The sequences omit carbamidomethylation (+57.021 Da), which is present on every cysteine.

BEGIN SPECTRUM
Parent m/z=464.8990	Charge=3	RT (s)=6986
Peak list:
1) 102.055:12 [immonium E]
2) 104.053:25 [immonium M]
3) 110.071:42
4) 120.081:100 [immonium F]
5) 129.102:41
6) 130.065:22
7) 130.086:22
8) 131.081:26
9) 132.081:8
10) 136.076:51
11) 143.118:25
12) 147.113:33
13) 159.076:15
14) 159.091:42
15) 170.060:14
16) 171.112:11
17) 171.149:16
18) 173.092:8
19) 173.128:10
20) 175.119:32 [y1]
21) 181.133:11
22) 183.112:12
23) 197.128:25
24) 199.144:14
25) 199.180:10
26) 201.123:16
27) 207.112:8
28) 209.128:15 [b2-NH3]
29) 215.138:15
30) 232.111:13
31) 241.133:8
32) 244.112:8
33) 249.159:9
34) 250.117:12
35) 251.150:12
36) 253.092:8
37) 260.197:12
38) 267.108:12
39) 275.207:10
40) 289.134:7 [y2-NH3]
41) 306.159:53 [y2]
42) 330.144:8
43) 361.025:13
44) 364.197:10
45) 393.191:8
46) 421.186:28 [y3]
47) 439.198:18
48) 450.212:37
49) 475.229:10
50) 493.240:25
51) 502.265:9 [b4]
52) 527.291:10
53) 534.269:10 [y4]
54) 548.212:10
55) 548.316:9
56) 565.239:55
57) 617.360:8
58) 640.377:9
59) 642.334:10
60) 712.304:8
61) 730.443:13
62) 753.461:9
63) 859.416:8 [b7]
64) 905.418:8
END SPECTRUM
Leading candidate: KPFELDELDMR
Assignment confidence: high, 99%
Formula: C61H97N15O20S
Theoretical neutral mass: 1391.6755 Da
Error: -0.2 ppm
Intensity explained: 25%
Bonds covered: 5 of 10
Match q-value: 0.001
Order not shown by the fragments: K1-E4, L5-E7

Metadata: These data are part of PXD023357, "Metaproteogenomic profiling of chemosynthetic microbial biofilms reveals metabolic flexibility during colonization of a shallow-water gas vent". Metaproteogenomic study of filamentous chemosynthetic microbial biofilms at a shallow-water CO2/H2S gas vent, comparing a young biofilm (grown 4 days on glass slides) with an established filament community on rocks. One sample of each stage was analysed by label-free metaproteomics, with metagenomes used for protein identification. The sample: organism: microbial mat metagenome (Epsilon- and Gammaproteobacteria); material: filamentous microbial biofilm; setting: shallow-water marine gas vent, about 3 m depth; extract: total protein, Laemmli buffer and urea, in-gel trypsin digest; method: label-free nanoLC-MS/MS, C18, Q Exactive HF, data-dependent acquisition. The protein sample was treated with trypsin for digestion.